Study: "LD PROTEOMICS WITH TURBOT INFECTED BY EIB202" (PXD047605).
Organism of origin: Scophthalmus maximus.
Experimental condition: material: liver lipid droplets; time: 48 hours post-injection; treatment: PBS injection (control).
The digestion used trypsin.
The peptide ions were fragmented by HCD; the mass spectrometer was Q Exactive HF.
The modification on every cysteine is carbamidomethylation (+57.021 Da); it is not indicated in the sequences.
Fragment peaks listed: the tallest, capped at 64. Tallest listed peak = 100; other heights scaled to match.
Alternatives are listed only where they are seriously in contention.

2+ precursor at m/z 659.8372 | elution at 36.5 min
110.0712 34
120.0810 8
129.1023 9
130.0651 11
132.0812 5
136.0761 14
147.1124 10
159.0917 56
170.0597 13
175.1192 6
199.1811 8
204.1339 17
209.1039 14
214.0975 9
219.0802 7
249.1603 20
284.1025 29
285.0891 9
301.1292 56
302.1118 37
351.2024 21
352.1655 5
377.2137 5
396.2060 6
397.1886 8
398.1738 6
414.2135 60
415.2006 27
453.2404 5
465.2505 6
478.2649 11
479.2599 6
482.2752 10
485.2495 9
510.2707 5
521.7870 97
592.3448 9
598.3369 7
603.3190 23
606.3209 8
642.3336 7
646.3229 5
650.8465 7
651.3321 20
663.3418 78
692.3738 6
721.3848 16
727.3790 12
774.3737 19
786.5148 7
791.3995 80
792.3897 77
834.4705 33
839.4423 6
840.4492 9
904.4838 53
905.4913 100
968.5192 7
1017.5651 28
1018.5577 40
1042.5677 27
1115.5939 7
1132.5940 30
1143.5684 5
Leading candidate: WN(deam)LLQGQTTTR
ID confidence: 0.85
Could also be: something unlisted [0.15]
Mods: deamidation on N2; Formula: C57H91N17O19; Explained intensity: 38%; Bonds covered: 9 of 10; Order not fixed by the main ion series: none
Ions assigned:
791.3995 → y7
663.3418 → y6
159.0917 → Imm-W
904.4838 → y8
302.1118 → b2
1132.5940 → y10
284.1025 → b2-H2O
1017.5651 → y9
415.2006 → b3
651.3321 → precursor-NH3^2
774.3737 → y7-NH3
478.2649 → y4
285.0891 → b2-NH3
606.3209 → y5
397.1886 → b3-H2O
398.1738 → b3-NH3
396.2060 → y7^2
175.1192 → y1
377.2137 → y3
510.2707 → b4-H2O
646.3229 → y6-NH3